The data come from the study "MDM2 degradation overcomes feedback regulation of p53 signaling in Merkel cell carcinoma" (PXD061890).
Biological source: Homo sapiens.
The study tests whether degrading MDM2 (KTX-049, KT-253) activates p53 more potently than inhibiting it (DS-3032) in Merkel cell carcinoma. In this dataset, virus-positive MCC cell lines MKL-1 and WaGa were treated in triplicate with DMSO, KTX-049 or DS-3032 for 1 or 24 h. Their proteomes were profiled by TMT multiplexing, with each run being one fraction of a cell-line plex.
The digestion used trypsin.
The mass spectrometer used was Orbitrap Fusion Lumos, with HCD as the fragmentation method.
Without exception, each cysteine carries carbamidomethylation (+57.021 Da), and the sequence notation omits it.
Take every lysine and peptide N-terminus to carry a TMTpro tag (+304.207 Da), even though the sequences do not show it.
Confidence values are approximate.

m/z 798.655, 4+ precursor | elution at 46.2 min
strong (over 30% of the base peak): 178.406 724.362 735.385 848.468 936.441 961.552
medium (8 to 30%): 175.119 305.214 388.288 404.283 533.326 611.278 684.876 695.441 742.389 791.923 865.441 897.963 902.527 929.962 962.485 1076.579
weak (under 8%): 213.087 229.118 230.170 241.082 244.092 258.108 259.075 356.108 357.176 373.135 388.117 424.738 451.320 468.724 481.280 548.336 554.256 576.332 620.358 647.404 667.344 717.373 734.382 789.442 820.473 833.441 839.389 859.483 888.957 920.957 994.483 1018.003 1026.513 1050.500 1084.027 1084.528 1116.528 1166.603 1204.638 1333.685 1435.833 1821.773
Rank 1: VESDLLDQEEM[Oxidation]VDKPDIGSYER - confident
Formula: C124[13C]14H221N29[15N]4O50S | Calculated mass: 3190.5837 Da | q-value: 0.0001 | Species: Homo sapiens
Annotated peaks: y1 at 175.119, y4 at 554.256, y5 at 611.278, y6 at 724.362, y7 at 839.389, y8 at 936.441, y8(2+) at 468.724, y9(2+) at 684.876, y10(2+) at 742.389, y11(2+) at 791.923, y12(2+) at 865.441, y13(2+) at 929.962, y14(2+) at 994.483, b1 at 404.283, b2 at 533.326, b3 at 620.358, b4 at 735.385, b5 at 848.468, b6 at 961.552, b7 at 1076.579, b8 at 1204.638, b9 at 1333.685, y12-CH4SO(2+) at 833.441, y13-CH4SO(2+) at 897.963, y13-H2O(2+) at 920.957, y14-CH4SO(2+) at 962.485, b4-H2O at 717.373, a5 at 820.473, int PD at 213.087, int DL at 229.118, int DQ at 244.092, int QE at 258.108, int LDQ at 357.176, int DQE at 373.135, int DK at 548.336, int VDK at 647.404, cleaved tag at 305.214